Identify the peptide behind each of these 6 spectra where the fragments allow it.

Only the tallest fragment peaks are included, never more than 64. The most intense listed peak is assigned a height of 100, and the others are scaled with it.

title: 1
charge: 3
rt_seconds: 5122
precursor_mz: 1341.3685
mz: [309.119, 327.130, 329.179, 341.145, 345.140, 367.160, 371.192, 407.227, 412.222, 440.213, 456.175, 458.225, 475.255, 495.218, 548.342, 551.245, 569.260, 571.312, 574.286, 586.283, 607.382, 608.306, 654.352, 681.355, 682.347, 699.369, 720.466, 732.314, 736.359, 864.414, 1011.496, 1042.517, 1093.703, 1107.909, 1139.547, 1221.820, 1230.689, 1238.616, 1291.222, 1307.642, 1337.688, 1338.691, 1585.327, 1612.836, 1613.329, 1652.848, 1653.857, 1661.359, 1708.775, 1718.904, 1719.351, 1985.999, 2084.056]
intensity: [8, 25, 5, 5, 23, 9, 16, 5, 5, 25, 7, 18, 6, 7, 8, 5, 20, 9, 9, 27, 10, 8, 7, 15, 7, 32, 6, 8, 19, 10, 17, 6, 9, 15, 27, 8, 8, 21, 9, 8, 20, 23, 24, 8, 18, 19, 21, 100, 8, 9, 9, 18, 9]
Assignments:
- y5, 607.382
- y6 +L, 720.466
- y9 +FLL, 1093.703
- y27 2+, 1612.836
- y28 2+ +P, 1661.359
- b3 +LQE, 371.192
- b4 +S, 458.225
- b5 +Q, 586.283
- b6 +L, 699.369
- y28-NH3 2+, 1652.848
- b4-H2O, 440.213
- b5-NH3, 569.260
- b6-H2O, 681.355
- b6-NH3, 682.347
- int QES-H2O, 327.130
- int PDQ, 341.145
- int QES, 345.140
- int PGPD, 367.160
- int PGPDQ, 495.218
- int PGPDQL, 608.306
- y27 2+ isotope, 1613.329
Rank 1: LQESQLPGPDQLQQFQVVC[+57.0215]ETEEDKFLLLYALLK with an M+2 precursor
Confidence: 90%
Chemical formula: C182H287N43O57S | Backbone bonds with an ion: 8 of 33

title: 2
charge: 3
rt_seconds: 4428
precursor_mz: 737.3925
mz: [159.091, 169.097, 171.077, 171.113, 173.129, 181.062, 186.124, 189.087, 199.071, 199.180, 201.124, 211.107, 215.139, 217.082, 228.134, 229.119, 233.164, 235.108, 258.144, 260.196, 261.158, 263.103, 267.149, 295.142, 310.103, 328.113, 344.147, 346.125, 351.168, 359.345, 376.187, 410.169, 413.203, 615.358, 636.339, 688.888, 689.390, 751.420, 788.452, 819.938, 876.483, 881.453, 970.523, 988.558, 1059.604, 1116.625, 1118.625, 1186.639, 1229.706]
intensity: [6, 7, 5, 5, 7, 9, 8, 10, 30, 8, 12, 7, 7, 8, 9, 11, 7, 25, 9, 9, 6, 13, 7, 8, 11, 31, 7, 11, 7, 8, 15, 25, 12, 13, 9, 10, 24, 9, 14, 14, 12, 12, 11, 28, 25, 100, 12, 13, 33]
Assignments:
- y2 +LK, 260.196
- y6, 788.452
- y8 +SL, 988.558
- y9 +A, 1059.604
- y10 +G, 1116.625
- y11 +L, 1229.706
- y11 2+, 615.358
- y12 2+ +F, 688.888
- y14 2+ +DF, 819.938
- y15 2+ +I, 876.483
- b2 +ES, 217.082
- b3 +E, 346.125
- b2-H2O, 199.071
- b3-H2O, 328.113
- a2, 189.087
- int LG, 171.113
- int SL-CO, 173.129
- int SL, 201.124
- int ID, 229.119
- int FL-CO, 233.164
- int DF-CO, 235.108
- int FL, 261.158
- int DF, 263.103
- int FF-CO, 267.149
- int FF, 295.142
- int DEV, 344.147
- int IDF, 376.187
- int DFF, 410.169
Rank 1: ESEIIDFFLGASLK[+57.0215]DEVLK
Confidence: 40%
Alternatives: ESEIIDFFLGASLKD[+57.0215]EVLK (20%); ESEIIDFFLGASLKDE[+57.0215]VLK (15%)

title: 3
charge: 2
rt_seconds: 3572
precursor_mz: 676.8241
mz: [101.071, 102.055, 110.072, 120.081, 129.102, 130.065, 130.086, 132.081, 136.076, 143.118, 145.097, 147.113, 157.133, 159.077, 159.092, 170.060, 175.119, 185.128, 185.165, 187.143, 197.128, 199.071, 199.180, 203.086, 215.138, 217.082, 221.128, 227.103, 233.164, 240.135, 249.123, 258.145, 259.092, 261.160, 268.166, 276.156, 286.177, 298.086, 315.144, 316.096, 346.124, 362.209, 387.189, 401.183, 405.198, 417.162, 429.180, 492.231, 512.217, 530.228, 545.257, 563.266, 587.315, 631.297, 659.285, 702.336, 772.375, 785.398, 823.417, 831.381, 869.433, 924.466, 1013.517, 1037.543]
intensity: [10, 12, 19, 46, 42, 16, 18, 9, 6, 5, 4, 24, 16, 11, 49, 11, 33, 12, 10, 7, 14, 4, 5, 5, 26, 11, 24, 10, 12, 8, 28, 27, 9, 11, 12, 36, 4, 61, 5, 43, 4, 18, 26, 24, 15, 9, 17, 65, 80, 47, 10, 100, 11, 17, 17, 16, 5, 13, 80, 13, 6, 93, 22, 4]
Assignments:
- y1 +K, 147.113
- y2 +E, 276.156
- y3 +E, 405.198
- y4 +S, 492.231
- y5 +A, 563.266
- y7 +FI, 823.417
- y8 +T, 924.466
- y9 +L, 1037.543
- b3 +C[+39.9949]TA, 316.096
- b4 +L, 429.180
- b5 +T, 530.228
- y1-H2O, 129.102
- y1-NH3, 130.086
- y2-H2O, 258.145
- y3-H2O, 387.189
- y5-H2O, 545.257
- b3-H2O, 298.086
- b5-H2O, 512.217
- b6-H2O, 659.285
- b7-H2O, 772.375
- a4, 401.183
- int AL-CO, 157.133
- int AS, 159.077
- int AL, 185.128
- int LT-CO, 187.143
- int LT-H2O, 197.128
- int SE-H2O, 199.071
- int LT, 215.138
- int SE, 217.082
- int TF-CO, 221.128
- int FI-CO, 233.164
- int TF, 249.123
- int EE, 259.092
- int FI, 261.160
- int TAL-H2O, 268.166
- int TAL, 286.177
- int SEE, 346.124
- int LTF, 362.209
- int ASEE, 417.162
- imm E, 102.055
- imm F, 120.081
Rank 1: C[+39.9949]TALTFIASEEK
Confidence: 70%

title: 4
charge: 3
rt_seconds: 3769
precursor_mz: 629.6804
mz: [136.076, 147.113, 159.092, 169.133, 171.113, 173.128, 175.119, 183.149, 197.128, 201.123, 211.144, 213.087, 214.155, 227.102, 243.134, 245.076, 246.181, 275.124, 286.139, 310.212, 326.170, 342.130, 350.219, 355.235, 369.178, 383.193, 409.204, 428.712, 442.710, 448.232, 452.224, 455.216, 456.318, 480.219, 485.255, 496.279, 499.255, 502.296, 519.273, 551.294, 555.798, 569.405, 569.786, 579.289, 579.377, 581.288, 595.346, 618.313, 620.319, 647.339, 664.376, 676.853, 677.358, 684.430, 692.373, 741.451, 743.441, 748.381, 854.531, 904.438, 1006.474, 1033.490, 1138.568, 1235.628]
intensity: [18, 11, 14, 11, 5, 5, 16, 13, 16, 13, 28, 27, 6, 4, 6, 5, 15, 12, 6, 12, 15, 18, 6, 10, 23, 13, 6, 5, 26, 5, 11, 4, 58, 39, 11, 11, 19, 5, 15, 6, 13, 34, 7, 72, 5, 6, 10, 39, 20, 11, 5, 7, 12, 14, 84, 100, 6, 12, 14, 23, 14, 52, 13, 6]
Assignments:
- y1 +K, 147.113
- y2 +V, 246.181
- y4 +PL, 456.318
- y5 +L, 569.405
- y6 +D, 684.430
- y7 +G, 741.451
- y8 +L, 854.531
- b4, 480.219
- b5 +V, 579.289
- b6 +L, 692.373
- b9 +PDE, 1033.490
- a4, 452.224
- a5, 551.294
- a6, 664.376
- int LG, 171.113
- int LP-CO, 183.149
- int LP, 211.144
- int PD, 213.087
- int EL, 243.134
- int DE, 245.076
- int LGD, 286.139
- int VLP, 310.212
- int LPD, 326.170
- int PDE, 342.130
- int LHV, 350.219
- int GDLP, 383.193
- int LPDE, 455.216
Rank 1: N[+0.9840]NLHVLPDELGDLPLVK
Confidence: 70%
Alternatives: NN[+0.9840]LHVLPDELGDLPLVK (30%)

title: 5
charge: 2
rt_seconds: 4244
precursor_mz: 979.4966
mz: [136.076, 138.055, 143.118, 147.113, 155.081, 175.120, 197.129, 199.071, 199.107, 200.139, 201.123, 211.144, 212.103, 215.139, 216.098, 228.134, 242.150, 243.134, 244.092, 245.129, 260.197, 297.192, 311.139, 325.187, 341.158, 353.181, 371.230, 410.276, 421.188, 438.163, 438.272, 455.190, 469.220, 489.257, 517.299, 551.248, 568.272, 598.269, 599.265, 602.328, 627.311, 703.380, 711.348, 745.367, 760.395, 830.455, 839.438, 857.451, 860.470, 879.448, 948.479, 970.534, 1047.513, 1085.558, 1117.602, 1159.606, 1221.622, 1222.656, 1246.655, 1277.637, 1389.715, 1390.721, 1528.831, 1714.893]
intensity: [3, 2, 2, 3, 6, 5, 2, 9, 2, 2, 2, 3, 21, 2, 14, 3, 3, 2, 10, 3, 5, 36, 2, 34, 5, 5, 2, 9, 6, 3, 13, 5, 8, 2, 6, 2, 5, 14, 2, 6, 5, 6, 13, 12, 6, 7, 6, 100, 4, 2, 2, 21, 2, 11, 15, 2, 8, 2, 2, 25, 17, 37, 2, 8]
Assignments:
- y1 +K, 147.113
- y2 +I, 260.197
- y4 +QE, 517.299
- y5 +W, 703.380
- y6 +G, 760.395
- y7 +P, 857.451
- y8 +L, 970.534
- y9 +F, 1117.602
- y10 +C[+57.0215], 1277.637
- y11 +L, 1390.721
- y15, 1714.893
- b2 +[+57.0215]-GE, 244.092
- b5 +PGG, 455.190
- b6 +I, 568.272
- y3-H2O, 371.230
- y7-H2O, 839.438
- a2, 216.098
- int PG, 155.081
- int LP, 211.144
- int PGG, 212.103
- int EI-CO, 215.139
- int GGI, 228.134
- int EI, 243.134
- int PGGI, 325.187
- int PGW, 341.158
- int LC[+57.0215]F, 421.188
- int PGGIL, 438.272
- int PGWQ, 469.220
- int PGWQEI, 711.348
Rank 1: [+57.0215]-GEPGGILC[+57.0215]FLPGWQEIK
Confidence: 60%
Alternatives: GE[+57.0215]PGGILC[+57.0215]FLPGWQEIK (10%)

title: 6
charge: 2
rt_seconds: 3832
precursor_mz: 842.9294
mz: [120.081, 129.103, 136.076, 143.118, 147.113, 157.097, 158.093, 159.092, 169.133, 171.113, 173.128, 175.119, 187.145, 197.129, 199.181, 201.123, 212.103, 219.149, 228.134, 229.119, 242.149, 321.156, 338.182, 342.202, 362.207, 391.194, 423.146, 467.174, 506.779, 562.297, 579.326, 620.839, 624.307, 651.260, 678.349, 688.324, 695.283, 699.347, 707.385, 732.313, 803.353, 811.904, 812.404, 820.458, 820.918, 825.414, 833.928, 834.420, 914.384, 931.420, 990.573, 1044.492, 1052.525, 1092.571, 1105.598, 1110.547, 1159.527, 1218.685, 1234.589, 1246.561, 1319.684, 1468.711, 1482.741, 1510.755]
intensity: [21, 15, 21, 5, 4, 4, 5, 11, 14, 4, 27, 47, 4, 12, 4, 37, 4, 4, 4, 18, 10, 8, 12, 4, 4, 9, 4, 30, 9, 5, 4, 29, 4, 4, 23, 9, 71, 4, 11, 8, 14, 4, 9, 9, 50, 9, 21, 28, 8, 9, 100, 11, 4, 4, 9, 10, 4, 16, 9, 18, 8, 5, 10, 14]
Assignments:
- y1 +R, 175.119
- y2 +Y, 338.182
- y4 +QI, 579.326
- y5 +Q, 707.385
- y8 +GLI, 990.573
- y9 +D, 1105.598
- y10 +L, 1218.685
- b2 +TV, 201.123
- b4 +E[+21.9819]D, 467.174
- b6 +LD, 695.283
- b11, 1234.589
- y1-NH3, 158.093
- y2-NH3, 321.156
- y4-NH3, 562.297
- a2, 173.128
- prec-H2O 2+, 833.928
- prec-NH3 2+, 834.420
- int GL-CO, 143.118
- int GL, 171.113
- int DL, 229.119
- int IQ, 242.149
- imm Y, 136.076
Rank 1: TVEDLDGLIQQIYR plus a sodium ion in place of a proton (+21.982 Da), site not determined
Confidence: 90%

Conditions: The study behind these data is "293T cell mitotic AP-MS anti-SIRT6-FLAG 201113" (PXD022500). Species sampled: Homo sapiens. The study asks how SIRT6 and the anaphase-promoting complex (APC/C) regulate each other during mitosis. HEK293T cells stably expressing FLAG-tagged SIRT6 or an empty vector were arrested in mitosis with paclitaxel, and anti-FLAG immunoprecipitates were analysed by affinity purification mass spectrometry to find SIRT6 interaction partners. Paclitaxel-arrested 293T cells lysed, anti-FLAG immunoprecipitation, SDS-PAGE, in-gel tryptic digestion; nano-LC C18 120 min gradient, Q Exactive HF-X DDA, ion trap CID MS/MS; Sequest HT/Proteome Discoverer and SAINT scoring. Sample conditions: strain: HEK293T; material: cells; treatment: paclitaxel (mitotic arrest); time: mitosis; medium: DMEM with 10% fetal bovine serum; extract: anti-FLAG immunoprecipitation, in-gel digest. The protease here was trypsin. Fragmentation method: HCD.